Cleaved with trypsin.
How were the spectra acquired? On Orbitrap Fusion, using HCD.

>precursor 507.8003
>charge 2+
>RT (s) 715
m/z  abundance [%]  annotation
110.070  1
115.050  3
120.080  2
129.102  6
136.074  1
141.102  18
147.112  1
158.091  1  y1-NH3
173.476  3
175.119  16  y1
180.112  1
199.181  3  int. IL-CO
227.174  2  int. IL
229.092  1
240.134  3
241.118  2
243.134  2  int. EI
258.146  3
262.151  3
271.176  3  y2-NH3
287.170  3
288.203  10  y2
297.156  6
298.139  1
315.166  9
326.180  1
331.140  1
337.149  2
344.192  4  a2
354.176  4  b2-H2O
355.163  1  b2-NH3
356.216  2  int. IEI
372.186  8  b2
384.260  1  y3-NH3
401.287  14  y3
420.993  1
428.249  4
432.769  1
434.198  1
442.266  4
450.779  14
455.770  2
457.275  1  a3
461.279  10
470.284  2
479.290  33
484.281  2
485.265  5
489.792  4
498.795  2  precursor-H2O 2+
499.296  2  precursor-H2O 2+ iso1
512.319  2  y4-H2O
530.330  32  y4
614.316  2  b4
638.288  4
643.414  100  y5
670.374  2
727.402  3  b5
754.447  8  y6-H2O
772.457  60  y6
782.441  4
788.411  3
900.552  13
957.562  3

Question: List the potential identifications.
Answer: K(+114.04)EIEILR [95%]

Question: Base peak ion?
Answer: m/z 643.414 is assigned as y5, that is, the last 5 residues (IEILR), charge 1+.

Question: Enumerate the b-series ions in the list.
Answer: b2, b4 and b5.

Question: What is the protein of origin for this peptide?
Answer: Tyrosine-protein kinase JAK1 (Jak1, P52332), residues 923 to 929 (other genes whose proteins hold it: 3).

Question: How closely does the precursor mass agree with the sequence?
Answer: The error is -0.9 ppm relative to the theoretical m/z of 507.8007.